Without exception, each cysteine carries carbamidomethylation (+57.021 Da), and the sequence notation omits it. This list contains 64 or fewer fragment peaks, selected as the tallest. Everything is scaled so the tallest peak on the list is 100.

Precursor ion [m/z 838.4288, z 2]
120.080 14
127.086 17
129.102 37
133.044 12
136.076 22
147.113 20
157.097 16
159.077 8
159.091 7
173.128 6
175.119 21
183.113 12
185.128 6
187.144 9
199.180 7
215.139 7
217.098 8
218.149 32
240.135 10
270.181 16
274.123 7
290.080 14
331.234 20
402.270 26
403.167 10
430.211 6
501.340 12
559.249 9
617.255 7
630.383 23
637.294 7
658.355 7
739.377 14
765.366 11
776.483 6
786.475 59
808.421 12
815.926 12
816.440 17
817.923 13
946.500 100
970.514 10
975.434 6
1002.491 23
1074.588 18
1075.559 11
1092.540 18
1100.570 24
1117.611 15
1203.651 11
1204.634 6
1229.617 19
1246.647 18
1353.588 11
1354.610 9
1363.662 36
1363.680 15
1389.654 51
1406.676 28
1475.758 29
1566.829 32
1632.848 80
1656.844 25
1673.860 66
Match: GVICEK[Carbamyl]CGVEVALAK
Certainty: 90%
Other candidates: nothing close
Modifications: carbamylation on K6
Chemical formula: C70H122N20O23S2
Monoisotopic mass: 1674.8433 Da
Backbone bonds with an ion: 12 of 14
From protein: DNA-directed RNA polymerase subunit beta' (rpoC, Q9HWC9)
Taxon: Pseudomonas aeruginosa
Residues whose order the peaks leave open: G1-V2, G8-V9
Fragment annotation: y9 at 946.50 | y8 at 786.48 | y12-NH3 at 1389.65 | a2 at 129.10 | y2 at 218.15 | y12 at 1406.68 | y4 at 402.27 | y10-NH3 at 1100.57 | y6 at 630.38 | y1 at 147.11 | y3 at 331.23 | y11-NH3 at 1229.62 | y11 at 1246.65 | b3 at 270.18 | b2 at 157.10 | y10 at 1117.61 | internal CE at 290.08 | y5 at 501.34 | immonium C(cam) at 133.04 | internal ICE at 403.17 | b5 at 559.25 | internal IC at 274.12 | internal AL at 185.13 | b4 at 430.21

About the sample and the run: Species: Pseudomonas aeruginosa BWHPSA046. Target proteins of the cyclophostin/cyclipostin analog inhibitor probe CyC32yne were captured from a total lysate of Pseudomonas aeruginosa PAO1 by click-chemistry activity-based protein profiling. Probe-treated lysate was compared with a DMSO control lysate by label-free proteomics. Conditions of this sample: strain: PAO1; material: total cell lysate; extract: streptavidin enrichment of desthiobiotin-clicked proteins. The proteins were cleaved with trypsin. The measurements were made on Q Exactive Plus. Peaks come from MaxQuant's processed lists, in which most multiply charged fragments are given as 1+.